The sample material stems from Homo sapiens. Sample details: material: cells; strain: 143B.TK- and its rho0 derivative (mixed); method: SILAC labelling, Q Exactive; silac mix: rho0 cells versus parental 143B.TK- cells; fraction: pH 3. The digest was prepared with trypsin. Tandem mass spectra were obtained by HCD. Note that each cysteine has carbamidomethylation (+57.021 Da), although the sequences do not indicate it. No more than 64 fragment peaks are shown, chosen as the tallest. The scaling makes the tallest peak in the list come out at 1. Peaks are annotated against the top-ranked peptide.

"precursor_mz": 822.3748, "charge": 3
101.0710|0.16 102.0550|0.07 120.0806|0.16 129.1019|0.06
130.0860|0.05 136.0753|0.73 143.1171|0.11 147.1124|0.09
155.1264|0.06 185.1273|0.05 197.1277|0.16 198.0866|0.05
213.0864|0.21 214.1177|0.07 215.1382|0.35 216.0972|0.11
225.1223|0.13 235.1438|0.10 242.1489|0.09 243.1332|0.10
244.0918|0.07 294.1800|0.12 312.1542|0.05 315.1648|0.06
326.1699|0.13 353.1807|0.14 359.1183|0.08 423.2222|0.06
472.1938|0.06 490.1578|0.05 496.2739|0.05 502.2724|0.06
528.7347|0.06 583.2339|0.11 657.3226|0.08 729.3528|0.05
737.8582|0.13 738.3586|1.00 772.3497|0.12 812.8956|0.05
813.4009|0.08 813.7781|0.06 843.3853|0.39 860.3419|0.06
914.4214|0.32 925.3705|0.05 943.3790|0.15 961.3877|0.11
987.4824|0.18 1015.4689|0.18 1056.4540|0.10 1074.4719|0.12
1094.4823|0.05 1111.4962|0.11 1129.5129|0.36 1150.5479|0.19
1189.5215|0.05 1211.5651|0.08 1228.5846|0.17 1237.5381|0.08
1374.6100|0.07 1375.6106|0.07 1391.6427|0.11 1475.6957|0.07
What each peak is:
ion	m/z
y1	147.1124
y2	294.1800
y3	423.2222
y5	657.3226
y6	772.3497
y7	843.3853
y8	914.4214
y9	1015.4689
y10	1129.5129
y11	1228.5846
y12	1391.6427
b2	243.1332
b7	860.3419
b8	961.3877
b9	1074.4719
b10	1237.5381
y1-18	129.1019
y1-17	130.0860
y10-18	1111.4962
y12-17	1374.6100
b2-18	225.1223
b3-18	353.1807
b5-18	583.2339
b8-18	943.3790
b9-18	1056.4540
a1	102.0550
a2	215.1382
internal-NT-18	198.0866
internal-VN	214.1177
internal-NT	216.0972
internal-IQ	242.1489
internal-QD	244.0918
internal-VNT	315.1648
internal-QDD	359.1183
internal-QDDM	490.1578
imm(Q)	101.0710
imm(F)	120.0806
imm(Y)	136.0753
y12-17 isotope	1375.6106
Assignment: EIQDDMQTLYVNTAADSFEFK
Reliability: firm, 99%
Modified residues: none | Theoretical neutral mass: 2464.1104 Da | Bonds covered: 14 of 20 | Taxon: Homo sapiens | Measured neutral mass: 2464.103 Da